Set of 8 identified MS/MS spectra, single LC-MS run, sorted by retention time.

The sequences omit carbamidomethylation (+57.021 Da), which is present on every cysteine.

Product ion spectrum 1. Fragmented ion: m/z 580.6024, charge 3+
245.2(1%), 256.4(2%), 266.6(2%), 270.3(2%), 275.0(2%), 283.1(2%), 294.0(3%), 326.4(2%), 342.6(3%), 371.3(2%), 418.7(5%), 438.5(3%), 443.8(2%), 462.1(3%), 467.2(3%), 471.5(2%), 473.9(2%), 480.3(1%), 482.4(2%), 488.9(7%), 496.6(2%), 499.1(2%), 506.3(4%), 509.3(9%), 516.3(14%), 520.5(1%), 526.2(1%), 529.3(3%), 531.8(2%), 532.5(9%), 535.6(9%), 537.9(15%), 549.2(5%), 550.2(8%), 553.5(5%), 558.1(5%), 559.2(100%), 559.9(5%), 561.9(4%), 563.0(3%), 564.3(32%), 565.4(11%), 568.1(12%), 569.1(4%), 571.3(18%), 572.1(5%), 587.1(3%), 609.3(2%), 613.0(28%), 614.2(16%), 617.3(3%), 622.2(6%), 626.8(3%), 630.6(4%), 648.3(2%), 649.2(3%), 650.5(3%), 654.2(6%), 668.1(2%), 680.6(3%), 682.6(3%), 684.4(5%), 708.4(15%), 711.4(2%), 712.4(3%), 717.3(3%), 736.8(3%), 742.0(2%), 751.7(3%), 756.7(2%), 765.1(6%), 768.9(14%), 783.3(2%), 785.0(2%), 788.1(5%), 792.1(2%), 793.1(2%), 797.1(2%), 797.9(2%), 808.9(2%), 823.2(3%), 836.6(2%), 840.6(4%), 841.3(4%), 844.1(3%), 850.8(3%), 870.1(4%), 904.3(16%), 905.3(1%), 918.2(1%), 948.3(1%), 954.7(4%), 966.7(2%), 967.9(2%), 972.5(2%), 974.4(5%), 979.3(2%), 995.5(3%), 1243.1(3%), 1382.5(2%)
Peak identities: 609.3 y5; 708.4 y6; 418.7 y7++; 564.3 y10++; 294.0 b2; 684.4 b6; 904.3 b8; 768.9 b13++; 462.1 y4-H2O; 613.0 b5 or y11-H2O++; 905.3 b8 13C
Assignment: RHM[+15.9949]GDAGYKVEM[+15.9949]EGK
Estimated confidence: 99%
Calculated monoisotopic mass: 1738.7767 Da

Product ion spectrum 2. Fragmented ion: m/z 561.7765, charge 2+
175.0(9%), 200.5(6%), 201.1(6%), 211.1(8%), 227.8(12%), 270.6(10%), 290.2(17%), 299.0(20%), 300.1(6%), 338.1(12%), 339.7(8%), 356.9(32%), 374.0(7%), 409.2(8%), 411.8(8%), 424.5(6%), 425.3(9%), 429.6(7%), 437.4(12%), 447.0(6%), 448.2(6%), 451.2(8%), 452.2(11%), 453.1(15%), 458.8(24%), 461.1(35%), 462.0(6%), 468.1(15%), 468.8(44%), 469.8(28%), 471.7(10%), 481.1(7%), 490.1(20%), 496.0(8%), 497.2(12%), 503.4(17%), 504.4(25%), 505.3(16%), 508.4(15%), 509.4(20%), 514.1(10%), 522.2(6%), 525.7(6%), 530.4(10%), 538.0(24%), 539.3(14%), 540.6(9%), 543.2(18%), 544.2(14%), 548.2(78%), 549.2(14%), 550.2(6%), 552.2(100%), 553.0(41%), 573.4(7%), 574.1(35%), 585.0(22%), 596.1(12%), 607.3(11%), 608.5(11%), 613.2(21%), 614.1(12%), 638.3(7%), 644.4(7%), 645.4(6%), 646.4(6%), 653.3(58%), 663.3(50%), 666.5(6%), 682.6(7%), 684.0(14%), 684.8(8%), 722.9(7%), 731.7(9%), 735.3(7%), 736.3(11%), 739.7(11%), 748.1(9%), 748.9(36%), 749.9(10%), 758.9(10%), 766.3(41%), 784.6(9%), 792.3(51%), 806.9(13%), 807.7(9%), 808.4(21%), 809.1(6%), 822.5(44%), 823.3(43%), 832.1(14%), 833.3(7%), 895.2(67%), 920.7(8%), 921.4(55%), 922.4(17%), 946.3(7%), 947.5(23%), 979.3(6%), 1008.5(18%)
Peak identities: 175.0 y1; 338.1 y2; 538.0 y4; 653.3 y5; 766.3 y6; 895.2 y7; 448.2 y7++; 227.8 b2; 356.9 b3; 585.0 b5; 211.1 b2-NH3; 453.1 b4-NH3
Assignment: LNELDEAYR
Estimated confidence: 99%
Calculated monoisotopic mass: 1121.5353 Da

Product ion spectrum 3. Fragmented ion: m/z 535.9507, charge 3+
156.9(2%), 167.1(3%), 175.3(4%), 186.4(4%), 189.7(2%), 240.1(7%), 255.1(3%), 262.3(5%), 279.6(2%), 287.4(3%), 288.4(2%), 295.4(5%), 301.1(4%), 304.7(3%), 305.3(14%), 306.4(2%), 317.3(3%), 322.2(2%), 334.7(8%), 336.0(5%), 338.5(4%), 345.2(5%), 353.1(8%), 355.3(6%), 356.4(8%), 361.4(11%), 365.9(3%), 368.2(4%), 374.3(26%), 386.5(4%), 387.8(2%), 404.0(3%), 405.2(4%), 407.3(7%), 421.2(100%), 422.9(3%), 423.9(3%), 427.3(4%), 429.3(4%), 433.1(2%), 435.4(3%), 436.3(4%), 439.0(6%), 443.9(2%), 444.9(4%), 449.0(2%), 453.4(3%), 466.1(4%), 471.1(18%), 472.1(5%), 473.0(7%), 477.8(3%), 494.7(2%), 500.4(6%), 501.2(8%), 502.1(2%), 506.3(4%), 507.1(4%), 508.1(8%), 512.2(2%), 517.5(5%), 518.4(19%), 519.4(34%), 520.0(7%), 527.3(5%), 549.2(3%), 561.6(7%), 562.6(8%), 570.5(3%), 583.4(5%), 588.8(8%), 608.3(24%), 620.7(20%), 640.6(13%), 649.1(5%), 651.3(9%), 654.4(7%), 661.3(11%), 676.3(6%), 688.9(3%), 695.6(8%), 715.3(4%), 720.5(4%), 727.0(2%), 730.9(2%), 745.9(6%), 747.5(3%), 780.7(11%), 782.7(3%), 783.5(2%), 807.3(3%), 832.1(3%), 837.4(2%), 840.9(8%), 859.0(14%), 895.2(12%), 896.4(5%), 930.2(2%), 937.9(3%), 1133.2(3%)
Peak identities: 421.2 b8-H2O++; 661.3 a6; 374.3 b3 or y6++
Assignment: ILM[+15.9949]EDAGIAPLYQR
Estimated confidence: 90%
Calculated monoisotopic mass: 1604.8232 Da

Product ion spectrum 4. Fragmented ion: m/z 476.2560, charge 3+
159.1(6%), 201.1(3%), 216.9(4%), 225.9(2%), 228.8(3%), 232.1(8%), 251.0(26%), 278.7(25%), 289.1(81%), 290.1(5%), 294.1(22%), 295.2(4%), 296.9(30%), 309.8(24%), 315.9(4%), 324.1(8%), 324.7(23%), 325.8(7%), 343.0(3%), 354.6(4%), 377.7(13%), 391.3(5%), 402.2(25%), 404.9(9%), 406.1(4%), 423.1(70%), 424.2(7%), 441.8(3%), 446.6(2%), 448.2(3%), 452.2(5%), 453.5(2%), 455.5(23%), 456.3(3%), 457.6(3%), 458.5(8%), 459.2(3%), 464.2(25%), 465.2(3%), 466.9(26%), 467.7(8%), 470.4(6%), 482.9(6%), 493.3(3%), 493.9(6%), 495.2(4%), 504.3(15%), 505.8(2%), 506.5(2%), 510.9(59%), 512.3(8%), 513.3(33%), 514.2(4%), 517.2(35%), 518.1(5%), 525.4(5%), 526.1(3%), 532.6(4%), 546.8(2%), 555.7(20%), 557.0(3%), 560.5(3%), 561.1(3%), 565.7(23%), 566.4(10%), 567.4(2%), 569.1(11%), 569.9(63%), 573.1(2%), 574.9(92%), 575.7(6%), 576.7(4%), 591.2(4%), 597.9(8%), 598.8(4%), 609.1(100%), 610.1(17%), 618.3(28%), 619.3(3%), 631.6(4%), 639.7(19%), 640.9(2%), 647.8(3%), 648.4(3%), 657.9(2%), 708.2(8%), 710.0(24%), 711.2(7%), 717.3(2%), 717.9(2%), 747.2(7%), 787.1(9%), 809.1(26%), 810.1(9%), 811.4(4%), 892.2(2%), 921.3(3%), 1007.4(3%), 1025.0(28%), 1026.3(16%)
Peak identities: 289.1 y3; 402.2 y4; 517.2 y5; 309.8 y6++; 717.3 y7; 921.3 y9; 574.9 y11++; 809.1 b7; 404.9 b7++; 455.5 b8++; 513.3 b9++; 569.9 b10++; 597.9 b11++; 565.7 y11-H2O++; 504.3 b9-H2O++; 251.0 a2; 518.1 y5 13C; 810.1 b7 13C
Assignment: DYVKGFVTDIGGR
Estimated confidence: 90%
Calculated monoisotopic mass: 1425.7252 Da

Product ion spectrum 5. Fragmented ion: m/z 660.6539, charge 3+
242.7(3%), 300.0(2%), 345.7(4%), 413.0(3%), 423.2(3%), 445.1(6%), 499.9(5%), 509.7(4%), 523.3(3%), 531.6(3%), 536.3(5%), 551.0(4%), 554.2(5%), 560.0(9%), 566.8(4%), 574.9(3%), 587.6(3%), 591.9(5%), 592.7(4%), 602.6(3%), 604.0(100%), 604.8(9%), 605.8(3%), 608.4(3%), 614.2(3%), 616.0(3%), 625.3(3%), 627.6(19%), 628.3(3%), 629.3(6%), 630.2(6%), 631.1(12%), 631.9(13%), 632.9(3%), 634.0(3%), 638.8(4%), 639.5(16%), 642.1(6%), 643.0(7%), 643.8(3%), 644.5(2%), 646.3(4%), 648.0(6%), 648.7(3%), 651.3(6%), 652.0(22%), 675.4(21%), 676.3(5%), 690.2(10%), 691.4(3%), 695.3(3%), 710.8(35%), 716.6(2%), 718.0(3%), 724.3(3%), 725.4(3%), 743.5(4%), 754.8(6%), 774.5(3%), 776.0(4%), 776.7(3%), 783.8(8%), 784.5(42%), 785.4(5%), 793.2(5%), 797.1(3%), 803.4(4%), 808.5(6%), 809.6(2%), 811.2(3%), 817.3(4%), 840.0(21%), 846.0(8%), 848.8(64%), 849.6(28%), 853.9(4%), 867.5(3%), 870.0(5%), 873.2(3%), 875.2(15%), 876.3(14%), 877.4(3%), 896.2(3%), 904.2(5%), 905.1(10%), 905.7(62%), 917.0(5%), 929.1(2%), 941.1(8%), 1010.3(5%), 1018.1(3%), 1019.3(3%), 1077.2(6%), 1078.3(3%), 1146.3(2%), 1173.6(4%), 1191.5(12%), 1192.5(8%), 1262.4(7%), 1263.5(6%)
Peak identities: 646.3 y6; 631.9 y11++; 675.4 y12++; 710.8 y13++; 784.5 y14++; 848.8 y15++; 905.7 y16++; 627.6 y17+++; 840.0 y15-H2O++; 690.2 a7
Assignment: VAIEM[+15.9949]ASPFGWEHYAGAK
Estimated confidence: 99%
Calculated monoisotopic mass: 1978.9247 Da

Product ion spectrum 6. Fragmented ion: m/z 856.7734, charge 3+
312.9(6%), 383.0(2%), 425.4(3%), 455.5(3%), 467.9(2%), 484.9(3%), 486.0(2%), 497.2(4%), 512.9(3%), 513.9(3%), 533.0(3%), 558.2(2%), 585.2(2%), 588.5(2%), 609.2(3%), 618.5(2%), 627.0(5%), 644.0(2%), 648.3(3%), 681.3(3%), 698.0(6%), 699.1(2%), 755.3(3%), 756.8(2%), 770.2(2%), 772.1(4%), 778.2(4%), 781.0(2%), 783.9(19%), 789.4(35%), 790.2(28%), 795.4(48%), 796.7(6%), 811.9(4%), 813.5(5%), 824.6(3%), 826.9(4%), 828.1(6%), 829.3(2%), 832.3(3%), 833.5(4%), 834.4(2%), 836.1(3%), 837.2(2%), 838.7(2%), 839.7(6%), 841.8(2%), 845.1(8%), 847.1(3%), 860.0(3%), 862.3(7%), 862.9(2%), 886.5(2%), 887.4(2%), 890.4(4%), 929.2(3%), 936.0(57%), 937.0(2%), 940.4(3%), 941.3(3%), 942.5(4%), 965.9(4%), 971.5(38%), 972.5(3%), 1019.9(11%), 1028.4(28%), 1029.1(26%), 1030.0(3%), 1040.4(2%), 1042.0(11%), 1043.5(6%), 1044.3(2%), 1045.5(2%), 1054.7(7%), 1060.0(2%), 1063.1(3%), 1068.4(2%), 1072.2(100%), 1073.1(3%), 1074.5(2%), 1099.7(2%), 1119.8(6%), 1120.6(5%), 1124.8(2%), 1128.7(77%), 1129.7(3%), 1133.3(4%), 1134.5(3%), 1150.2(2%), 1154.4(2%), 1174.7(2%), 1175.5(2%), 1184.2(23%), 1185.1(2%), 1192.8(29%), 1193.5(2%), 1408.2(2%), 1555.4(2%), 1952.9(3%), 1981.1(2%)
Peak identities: 811.9 y12++; 862.3 y13++; 936.0 y14++; 971.5 y15++; 1028.4 y16++; 1072.2 y17++; 1128.7 y18++; 1192.8 y19++; 795.4 y19+++; 312.9 b3; 512.9 b5; 627.0 b6; 698.0 b7; 845.1 b8; 832.3 y6-H2O; 1184.2 y19-NH3++; 789.4 y19-H2O+++; 828.1 b8-NH3; 929.2 b9-NH3; 1019.9 y16-NH3++ or y16-H2O++; 699.1 b7 13C
Assignment: AIQLSNAFTNEEWTLFDRKER
Estimated confidence: 99%
Calculated monoisotopic mass: 2567.2769 Da

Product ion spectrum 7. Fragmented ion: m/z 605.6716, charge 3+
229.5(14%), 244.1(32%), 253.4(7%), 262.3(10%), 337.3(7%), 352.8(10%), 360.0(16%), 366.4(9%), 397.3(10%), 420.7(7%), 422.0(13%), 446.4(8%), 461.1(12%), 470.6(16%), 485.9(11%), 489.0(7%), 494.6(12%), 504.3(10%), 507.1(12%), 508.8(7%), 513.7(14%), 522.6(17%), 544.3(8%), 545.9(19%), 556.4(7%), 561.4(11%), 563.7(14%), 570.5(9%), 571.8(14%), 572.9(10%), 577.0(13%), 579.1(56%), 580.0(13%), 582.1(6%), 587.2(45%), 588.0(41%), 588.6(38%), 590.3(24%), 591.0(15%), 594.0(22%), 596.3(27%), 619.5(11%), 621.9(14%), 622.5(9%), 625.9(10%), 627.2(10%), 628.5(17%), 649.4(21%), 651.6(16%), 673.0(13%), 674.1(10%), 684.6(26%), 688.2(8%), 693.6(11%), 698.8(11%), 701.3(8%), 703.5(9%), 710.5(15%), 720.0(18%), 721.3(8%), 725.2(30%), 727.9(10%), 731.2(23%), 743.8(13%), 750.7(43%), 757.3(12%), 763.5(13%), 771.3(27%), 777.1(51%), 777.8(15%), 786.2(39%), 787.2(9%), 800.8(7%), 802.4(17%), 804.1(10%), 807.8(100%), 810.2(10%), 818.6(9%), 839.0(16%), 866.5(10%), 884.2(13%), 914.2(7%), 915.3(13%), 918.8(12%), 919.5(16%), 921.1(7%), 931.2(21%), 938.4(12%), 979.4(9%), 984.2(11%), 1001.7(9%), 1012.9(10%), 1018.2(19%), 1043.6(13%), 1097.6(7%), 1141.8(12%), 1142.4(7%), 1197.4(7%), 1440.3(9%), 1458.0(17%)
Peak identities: 244.1 y2; 731.2 y6; 366.4 y6++; 802.4 y7; 931.2 y8; 522.6 y9++; 757.3 y13++; 807.8 y14++; 544.3 b5; 771.3 b7; 884.2 b8; 1197.4 b11; 673.0 b12++; 786.2 b14++
Assignment: TVTEIINLEAIM[+15.9949]NLPK
Estimated confidence: 99%
Calculated monoisotopic mass: 1813.9859 Da

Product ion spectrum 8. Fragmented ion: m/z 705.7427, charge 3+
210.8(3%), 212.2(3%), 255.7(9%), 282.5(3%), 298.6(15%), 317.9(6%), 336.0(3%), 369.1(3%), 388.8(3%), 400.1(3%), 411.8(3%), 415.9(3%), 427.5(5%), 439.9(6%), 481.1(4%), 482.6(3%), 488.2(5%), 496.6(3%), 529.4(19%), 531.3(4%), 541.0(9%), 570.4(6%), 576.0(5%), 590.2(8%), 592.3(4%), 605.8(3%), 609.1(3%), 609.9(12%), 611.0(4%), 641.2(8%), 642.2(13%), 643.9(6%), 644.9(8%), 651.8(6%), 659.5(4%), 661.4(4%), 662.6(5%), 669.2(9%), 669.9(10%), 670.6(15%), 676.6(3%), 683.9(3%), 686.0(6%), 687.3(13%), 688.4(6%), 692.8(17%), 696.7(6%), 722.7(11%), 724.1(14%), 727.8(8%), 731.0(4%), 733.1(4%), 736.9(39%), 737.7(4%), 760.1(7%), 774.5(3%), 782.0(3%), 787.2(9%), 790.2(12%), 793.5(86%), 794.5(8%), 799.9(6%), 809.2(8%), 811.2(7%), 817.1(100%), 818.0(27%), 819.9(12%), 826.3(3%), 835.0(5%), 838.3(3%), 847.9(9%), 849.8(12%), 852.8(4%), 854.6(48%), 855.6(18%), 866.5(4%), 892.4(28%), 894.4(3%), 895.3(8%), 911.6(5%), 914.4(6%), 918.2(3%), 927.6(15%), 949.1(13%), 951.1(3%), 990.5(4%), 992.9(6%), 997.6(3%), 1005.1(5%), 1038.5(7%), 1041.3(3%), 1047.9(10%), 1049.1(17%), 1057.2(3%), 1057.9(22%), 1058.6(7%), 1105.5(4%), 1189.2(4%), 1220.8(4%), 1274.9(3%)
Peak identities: 1057.9 y11; 1220.8 y12; 724.1 y14++; 669.2 b7; 1058.6 b10; 793.5 b16++; 529.4 y5 or y11++
Assignment: IGQANNALLYPGLGFGIVVAK
Estimated confidence: 90%
Calculated monoisotopic mass: 2114.1888 Da

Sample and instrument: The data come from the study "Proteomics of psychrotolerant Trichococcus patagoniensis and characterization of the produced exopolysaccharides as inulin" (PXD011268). organism=Trichococcus patagoniensis. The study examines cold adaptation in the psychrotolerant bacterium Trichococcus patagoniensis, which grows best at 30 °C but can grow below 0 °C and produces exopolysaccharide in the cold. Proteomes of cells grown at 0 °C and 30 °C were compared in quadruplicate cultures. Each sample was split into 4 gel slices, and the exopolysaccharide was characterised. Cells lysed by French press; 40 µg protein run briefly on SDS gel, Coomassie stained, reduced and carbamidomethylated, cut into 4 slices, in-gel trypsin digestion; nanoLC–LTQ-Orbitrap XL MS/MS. Sample conditions: strain: DSM 18806T; material: cells; treatment: growth at 0 °C; extract: French press lysate, in-gel tryptic digest; fraction: gel slice b. Protease for the digest: trypsin. Tandem mass spectra were obtained by CID. Fragment masses are of low resolution, good to about 0.5 m/z.